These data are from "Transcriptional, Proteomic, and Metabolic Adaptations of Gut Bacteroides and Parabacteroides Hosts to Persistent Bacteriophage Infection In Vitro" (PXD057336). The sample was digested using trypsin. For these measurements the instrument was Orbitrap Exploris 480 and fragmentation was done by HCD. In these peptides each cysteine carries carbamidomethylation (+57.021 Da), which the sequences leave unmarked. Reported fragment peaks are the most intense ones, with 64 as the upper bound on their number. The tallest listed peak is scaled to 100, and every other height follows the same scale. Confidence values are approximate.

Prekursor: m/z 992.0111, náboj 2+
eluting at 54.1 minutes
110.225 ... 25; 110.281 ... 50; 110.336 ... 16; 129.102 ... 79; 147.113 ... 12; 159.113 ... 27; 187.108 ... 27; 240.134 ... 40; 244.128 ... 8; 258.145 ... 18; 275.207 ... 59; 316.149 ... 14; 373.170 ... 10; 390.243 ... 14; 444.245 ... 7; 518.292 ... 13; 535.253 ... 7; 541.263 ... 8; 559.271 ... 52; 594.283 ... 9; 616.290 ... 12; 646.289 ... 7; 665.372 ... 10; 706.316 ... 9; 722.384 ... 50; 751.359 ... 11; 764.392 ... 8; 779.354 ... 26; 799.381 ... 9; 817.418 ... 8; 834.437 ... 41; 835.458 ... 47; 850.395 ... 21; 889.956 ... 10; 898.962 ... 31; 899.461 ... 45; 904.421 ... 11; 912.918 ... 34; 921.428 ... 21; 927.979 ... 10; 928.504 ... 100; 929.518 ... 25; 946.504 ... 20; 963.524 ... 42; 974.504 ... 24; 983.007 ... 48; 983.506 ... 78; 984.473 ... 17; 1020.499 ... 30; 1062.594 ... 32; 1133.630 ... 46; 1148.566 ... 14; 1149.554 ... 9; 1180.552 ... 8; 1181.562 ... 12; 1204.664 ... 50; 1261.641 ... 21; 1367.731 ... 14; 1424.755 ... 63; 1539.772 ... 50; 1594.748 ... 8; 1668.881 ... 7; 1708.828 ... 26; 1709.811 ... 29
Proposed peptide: SVEKDGYAAVQLGFQDKK (confidence 0.99)
Calculated mass: 1982.0109 Da | Mass error: -1.6 ppm | Cleavages seen: 14 of 17 | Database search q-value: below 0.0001 | From protein: Large ribosomal subunit protein uL3 (rplC, A0A139L2X3) | Location: 39-56 | Organism: Bacteroides intestinalis | Residues whose order the peaks leave open: S1-V2, G13-F14, Q15-D16
Ions assigned: 129.102 [y1-H2O], 983.506 [p-NH3^2+], 1424.755 [y13], 275.207 [y2], 559.271 [b5], 722.384 [y6], 1204.664 [y11], 1539.772 [y14], 983.007 [p-H2O^2+], 835.458 [y7], 1133.630 [y10], 899.461 [y16^2+ isotope], 963.524 [y8], 834.437 [y15^2+], 240.134 [EK-H2O internal], 1062.594 [y9], 898.962 [y16^2+], 1020.499 [b10], 159.113 [a2], 187.108 [b2], 779.354 [b7], 1708.828 [b16], 1261.641 [b12], 850.395 [b8], 921.428 [b9], 946.504 [y8-NH3], 258.145 [EK internal], 1148.566 [b11], 1367.731 [y12], 316.149 [b3], 518.292 [y4], 616.290 [b6], 147.113 [y1], 751.359 [a7], 373.170 [EKD internal], 889.956 [y16-H2O^2+], 541.263 [b5-H2O], 244.128 [KD internal], 444.245 [b4]